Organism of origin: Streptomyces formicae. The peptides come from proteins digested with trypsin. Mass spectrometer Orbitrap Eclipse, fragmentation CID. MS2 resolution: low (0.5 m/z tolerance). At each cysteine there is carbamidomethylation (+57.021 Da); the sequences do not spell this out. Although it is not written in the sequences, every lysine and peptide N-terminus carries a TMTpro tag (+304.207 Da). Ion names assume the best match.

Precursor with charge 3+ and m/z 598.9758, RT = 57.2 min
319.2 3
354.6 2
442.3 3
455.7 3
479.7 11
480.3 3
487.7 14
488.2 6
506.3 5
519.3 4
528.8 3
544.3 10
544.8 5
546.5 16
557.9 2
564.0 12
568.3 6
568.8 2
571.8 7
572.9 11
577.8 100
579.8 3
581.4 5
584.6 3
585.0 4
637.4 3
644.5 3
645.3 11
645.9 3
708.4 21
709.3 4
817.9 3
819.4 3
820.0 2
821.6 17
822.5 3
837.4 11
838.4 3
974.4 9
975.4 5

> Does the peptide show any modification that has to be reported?
Yes. Present: oxidation on M10.

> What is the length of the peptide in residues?
Its length is 13 residues.

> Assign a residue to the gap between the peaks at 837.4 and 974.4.
The step is 137.0; histidine (H) has residue mass 137.1 and matches it.

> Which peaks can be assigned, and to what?
b6++ = 479.7, y8++ = 487.7, y4+ = 506.3, y9++ or b7++ = 544.3, y10++ = 579.8, b3+ = 637.4, b9++ = 645.3, b4+ or y6+ = 708.4, y7-H2O+ = 819.4, b5+ = 821.6, b5+ isotope = 822.5, y7+ = 837.4, y7+ isotope = 838.4, y8+ = 974.4, y8+ isotope = 975.4

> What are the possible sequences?
GFQAIHESDM(ox)ALR
ID confidence: firm, 99%
Alternative assignments: -

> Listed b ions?
b3, b5, b6 and b9.

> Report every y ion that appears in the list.
y4, y7, y8 and y10.

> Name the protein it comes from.
Glutamine synthetase (KY5_2186, A0A291Q6Z0), residues 57 to 69; the same sequence is also encoded elsewhere (other genes: 1).